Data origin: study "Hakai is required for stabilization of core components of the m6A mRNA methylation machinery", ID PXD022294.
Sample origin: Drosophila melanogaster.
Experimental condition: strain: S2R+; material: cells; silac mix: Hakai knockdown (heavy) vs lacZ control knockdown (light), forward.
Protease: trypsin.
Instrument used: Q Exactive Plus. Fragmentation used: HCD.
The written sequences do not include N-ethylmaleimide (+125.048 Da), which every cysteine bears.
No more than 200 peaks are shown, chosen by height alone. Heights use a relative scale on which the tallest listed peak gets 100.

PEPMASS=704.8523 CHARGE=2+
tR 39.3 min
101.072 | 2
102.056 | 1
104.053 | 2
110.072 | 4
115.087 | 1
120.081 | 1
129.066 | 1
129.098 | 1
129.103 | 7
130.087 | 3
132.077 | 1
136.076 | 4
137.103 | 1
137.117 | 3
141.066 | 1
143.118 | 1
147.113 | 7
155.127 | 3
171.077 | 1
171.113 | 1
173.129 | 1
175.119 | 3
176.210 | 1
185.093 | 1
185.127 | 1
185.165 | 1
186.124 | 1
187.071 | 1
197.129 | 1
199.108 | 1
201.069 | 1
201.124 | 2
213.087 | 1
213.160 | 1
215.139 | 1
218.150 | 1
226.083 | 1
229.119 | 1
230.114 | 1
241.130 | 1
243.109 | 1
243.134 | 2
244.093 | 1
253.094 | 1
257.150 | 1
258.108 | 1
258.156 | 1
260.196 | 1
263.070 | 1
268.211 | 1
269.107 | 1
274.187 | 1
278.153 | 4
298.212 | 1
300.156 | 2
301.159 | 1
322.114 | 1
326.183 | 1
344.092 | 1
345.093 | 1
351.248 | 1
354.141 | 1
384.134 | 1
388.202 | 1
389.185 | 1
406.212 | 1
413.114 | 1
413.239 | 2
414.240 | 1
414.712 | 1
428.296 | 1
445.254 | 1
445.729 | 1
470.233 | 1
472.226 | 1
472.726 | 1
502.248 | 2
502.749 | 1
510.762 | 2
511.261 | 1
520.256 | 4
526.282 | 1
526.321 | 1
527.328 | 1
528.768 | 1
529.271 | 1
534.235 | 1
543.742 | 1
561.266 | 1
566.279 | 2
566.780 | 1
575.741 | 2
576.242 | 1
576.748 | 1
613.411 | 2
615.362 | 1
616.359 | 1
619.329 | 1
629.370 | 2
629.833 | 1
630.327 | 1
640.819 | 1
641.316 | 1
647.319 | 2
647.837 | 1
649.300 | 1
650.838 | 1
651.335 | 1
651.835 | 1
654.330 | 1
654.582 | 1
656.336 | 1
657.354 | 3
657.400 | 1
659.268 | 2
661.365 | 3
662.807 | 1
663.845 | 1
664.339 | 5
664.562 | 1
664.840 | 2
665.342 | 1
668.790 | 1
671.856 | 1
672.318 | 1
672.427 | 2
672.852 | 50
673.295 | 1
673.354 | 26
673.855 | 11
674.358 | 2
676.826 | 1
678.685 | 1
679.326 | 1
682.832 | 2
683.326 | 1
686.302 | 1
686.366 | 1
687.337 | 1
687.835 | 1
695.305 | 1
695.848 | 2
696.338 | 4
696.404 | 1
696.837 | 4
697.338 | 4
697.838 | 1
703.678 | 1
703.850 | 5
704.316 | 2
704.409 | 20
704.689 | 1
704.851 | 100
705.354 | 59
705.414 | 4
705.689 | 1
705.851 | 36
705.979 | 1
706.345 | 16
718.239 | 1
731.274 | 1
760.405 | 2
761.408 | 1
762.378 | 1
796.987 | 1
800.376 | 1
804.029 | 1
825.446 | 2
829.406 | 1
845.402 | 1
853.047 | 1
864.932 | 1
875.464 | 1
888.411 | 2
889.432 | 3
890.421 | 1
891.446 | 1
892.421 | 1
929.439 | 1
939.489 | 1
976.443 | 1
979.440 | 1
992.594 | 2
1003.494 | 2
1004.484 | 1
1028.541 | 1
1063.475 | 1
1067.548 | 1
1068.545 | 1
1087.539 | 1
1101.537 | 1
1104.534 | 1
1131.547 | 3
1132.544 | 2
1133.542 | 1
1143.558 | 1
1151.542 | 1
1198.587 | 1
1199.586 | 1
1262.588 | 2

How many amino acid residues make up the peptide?
Residue count: 11.

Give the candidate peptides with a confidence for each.
TRM(+15.99)ELLENQMK
Conf.: very strong
Other candidates: -

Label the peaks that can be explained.
p++ (704.851), p++ iso1 (705.354), p-CH4SO++ (672.852), p++ iso2 (705.851), p-CH4SO++ iso1 (673.354), p-CH4SO++ iso2 (673.855), y1-H2O+ (129.103), y1+ (147.113), y2+ (278.153), p-NH3++ iso2 (697.338), p-NH3++ iso1 (696.837), p-NH3++ (696.338), y4+ (520.256), b9+ (1131.547), y1-NH3+ (130.087), b6+ (760.405), p-H2O++ (695.848), b9++ (566.279), imm. M (104.053), imm. Q (101.072), b10+ (1262.588), p-CH4SO++ iso3 (674.358), b8+ (1003.494), b7-CH4SO+ (825.446), b5+ (647.319), b8++ (502.248), b9+ iso1 (1132.544), b2+ (258.156), y5+ (649.300), y7+ (875.464), b10-CH4SO+ (1198.587), imm. E (102.056), b8-CH4SO+ (939.489), b9++ iso1 (566.780), b9-CH4SO+ (1067.548), y9+ (1151.542), y3+ (406.212), p-NH3++ iso3 (697.838), y9-CH4SO+ (1087.539), y3-NH3+ (389.185), b4-CH4SO+ (470.233), b8++ iso1 (502.749), y6+ (762.378), b6+ iso1 (761.408), b6-CH4SO+ (696.404), b9+ iso2 (1133.542), b10-CH4SO+ iso1 (1199.586), b2-NH3+ (241.130), b4+ (534.235), y3-H2O+ (388.202), b9-CH4SO+ iso1 (1068.545), y10++ (654.330)